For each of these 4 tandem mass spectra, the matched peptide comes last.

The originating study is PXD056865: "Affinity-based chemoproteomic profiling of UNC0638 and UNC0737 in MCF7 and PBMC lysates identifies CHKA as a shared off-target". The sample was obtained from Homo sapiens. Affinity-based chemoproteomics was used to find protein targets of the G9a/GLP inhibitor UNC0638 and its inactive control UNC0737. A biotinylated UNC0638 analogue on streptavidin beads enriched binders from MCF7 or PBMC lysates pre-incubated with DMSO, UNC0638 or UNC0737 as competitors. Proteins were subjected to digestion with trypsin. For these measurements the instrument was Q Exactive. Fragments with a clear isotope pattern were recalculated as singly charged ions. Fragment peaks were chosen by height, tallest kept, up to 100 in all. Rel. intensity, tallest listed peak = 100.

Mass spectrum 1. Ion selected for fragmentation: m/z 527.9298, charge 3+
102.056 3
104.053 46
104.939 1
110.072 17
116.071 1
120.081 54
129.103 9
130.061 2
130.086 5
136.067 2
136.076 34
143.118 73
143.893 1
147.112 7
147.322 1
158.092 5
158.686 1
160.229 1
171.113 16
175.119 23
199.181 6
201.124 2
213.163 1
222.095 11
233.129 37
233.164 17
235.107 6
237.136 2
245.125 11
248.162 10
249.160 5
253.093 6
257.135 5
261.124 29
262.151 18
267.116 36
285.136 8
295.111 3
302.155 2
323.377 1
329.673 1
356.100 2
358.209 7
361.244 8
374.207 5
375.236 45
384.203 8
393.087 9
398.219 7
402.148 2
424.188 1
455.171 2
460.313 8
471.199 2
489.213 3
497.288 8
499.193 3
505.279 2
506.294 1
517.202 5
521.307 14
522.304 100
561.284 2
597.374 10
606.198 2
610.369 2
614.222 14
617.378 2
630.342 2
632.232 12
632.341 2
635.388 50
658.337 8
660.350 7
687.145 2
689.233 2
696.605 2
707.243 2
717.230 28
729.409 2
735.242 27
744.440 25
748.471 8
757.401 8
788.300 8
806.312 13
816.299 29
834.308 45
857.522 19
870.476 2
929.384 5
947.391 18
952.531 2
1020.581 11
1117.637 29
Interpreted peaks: 102.056 a1 | 110.072 Imm-H | 120.081 Imm-F | 136.076 Imm-Y | 158.092 y1-NH3 | 175.119 y1 | 201.124 internal LS | 245.125 y2-NH3 | 253.093 internal HD | 262.151 y2 | 356.100 internal HDC | 358.209 y3-NH3 | 375.236 y3 | 455.171 internal HDCV | 489.213 a4 | 499.193 b4-H2O | 505.279 y4-NH3 | 517.202 b4 | 522.304 y4 | 614.222 b5-H2O | 617.378 y5-H2O | 632.232 b5 | 635.388 y5 | 707.243 a6 | 717.230 b6-H2O | 735.242 b6 | 748.471 y6 | 806.312 a7 | 816.299 b7-H2O | 834.308 b7 | 929.384 b8-H2O | 947.391 b8
Ranked matches:
- ESYHDCVLLFLSR (prob. 99%)
Backbone bonds with an ion: 9 of 12
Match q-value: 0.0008
Species: Homo sapiens
Order taken from the database: E1-H4

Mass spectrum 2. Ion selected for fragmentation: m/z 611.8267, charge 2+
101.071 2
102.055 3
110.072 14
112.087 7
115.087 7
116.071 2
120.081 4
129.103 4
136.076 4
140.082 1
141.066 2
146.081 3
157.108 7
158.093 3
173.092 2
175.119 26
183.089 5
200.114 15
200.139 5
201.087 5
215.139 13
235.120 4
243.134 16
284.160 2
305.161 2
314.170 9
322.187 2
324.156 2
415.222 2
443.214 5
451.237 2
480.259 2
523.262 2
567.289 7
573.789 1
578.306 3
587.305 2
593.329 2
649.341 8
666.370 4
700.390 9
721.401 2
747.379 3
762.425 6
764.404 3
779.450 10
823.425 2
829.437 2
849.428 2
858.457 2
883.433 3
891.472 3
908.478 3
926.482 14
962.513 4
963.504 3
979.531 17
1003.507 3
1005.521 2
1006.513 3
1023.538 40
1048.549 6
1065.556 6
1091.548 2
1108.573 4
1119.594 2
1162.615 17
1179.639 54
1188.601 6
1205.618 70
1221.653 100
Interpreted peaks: 101.071 Imm-Q | 102.055 Imm-E | 110.072 Imm-H | 112.087 Imm-R-NH3 | 120.081 Imm-F | 157.108 y1-H2O | 158.093 y1-NH3 | 175.119 y1 | 200.114 b1 | 305.161 y2-NH3 | 322.187 y2 | 324.156 internal PPE | 415.222 y6 2+ | 451.237 b7 2+ | 523.262 b4 | 587.305 y4 | 700.390 y5 | 747.379 b6-NH3 | 764.404 b6 | 829.437 y6 | 908.478 y7-H2O | 926.482 y7 | 1005.521 y8-H2O | 1006.513 y8-NH3 | 1023.538 y8
Ranked matches:
- [Carbamyl]-RPPEIQHFR (prob. 85%)
Backbone bonds with an ion: 8 of 8
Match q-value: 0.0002
Species: Homo sapiens
Order taken from the database: none

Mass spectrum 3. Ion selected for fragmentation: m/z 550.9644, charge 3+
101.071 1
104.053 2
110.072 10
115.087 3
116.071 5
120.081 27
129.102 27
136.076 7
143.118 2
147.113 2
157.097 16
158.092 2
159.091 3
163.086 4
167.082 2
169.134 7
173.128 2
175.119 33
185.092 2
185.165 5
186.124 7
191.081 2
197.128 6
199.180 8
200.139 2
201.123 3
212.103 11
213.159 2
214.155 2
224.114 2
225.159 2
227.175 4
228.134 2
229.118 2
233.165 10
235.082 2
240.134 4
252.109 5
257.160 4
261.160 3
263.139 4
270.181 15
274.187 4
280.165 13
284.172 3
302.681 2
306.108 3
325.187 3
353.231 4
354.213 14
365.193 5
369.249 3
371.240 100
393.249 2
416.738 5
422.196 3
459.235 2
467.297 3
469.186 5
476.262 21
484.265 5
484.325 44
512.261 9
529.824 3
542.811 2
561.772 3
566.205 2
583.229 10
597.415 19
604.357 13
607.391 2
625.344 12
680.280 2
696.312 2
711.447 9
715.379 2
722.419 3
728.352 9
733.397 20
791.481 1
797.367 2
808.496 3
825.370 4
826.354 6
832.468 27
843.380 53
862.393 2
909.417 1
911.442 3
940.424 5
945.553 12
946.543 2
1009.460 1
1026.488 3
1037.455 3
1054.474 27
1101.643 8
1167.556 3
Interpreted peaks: 110.072 Imm-H | 120.081 Imm-F | 158.092 y1-NH3 | 169.134 internal PV-CO | 175.119 y1 | 186.124 y3 2+ | 197.128 internal PV | 199.180 internal II-CO | 200.139 internal IN-CO | 212.103 internal PN | 224.114 internal NH-CO | 227.175 internal II | 228.134 internal IN | 233.165 a2 | 252.109 internal NH | 257.160 y2-NH3 | 261.160 b2 | 274.187 y2 | 325.187 internal PNI | 353.231 y3-H2O | 354.213 y3-NH3 | 365.193 internal INH | 371.240 y3 | 422.196 b7 2+ | 467.297 y4-NH3 | 469.186 internal HLCD | 484.265 a4 | 484.325 y4 | 512.261 b4 | 625.344 b5 | 711.447 y6 | 728.352 b6 | 791.481 y7-NH3 | 808.496 y7 | 825.370 b7-H2O | 826.354 b7-NH3 | 843.380 b7 | 940.424 b8 | 1037.455 b9-NH3 | 1054.474 b9 | 1167.556 b10
Ranked matches:
- FINHLCDPNIIPVR (prob. 99%)
Backbone bonds with an ion: 11 of 13
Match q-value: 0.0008
Species: Homo sapiens
Order taken from the database: F1-I2, N3-H4

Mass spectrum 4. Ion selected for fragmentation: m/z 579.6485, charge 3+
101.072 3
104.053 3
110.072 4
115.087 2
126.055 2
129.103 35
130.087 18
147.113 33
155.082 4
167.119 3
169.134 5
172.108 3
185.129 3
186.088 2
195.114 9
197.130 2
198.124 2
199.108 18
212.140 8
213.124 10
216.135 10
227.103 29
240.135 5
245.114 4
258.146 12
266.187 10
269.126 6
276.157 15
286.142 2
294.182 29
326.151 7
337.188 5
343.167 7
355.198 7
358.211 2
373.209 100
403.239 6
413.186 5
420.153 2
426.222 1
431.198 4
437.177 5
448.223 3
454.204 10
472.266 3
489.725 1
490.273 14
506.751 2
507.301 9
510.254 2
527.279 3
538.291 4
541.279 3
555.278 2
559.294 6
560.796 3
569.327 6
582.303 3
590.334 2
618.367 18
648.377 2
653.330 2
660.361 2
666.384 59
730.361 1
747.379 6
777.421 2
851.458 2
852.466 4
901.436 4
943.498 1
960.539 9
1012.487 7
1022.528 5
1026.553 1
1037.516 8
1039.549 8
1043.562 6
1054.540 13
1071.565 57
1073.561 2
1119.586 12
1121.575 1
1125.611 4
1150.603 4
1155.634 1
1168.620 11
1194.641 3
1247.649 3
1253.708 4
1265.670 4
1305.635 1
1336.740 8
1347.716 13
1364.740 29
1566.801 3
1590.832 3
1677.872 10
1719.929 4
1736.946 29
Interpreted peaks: 101.072 Imm-Q | 104.053 Imm-M | 129.103 y1-H2O | 130.087 y1-NH3 | 147.113 y1 | 155.082 internal PG | 167.119 internal PP-CO | 169.134 internal PV-CO | 186.088 internal GQ | 195.114 internal PP | 197.130 internal PV | 199.108 internal PE-CO | 212.140 b2-H2O | 213.124 b2-NH3 | 227.103 internal PE | 258.146 y2-H2O | 269.126 internal PGN | 276.157 y2 | 294.182 internal PPV | 355.198 y3-H2O | 358.211 b6 2+ | 373.209 y3 | 431.198 b4-NH3 | 448.223 b4 | 454.204 internal PGNGQ | 490.273 internal TMSK[Trimethyl] | 527.279 b10-H2O 2+ | 569.327 y5 | 618.367 b5 | 648.377 y6-H2O | 666.384 y6 | 777.421 y7-NH3 | 851.458 y8 | 943.498 b9 | 1022.528 y10 | 1054.540 b10-NH3 | 1071.565 b10 | 1119.586 y11 | 1150.603 b11-H2O | 1168.620 b11 | 1247.649 b12-H2O | 1265.670 b12 | 1336.740 a13 | 1347.716 b13-NH3 | 1364.740 b13 | 1590.832 b15 | 1736.946 precursor
Ranked matches:
- KTMSK[Trimethyl]PGNGQPPVPEK (prob. 85%)
Backbone bonds with an ion: 11 of 15
Species: Homo sapiens
Order taken from the database: K1-S4, G7-N8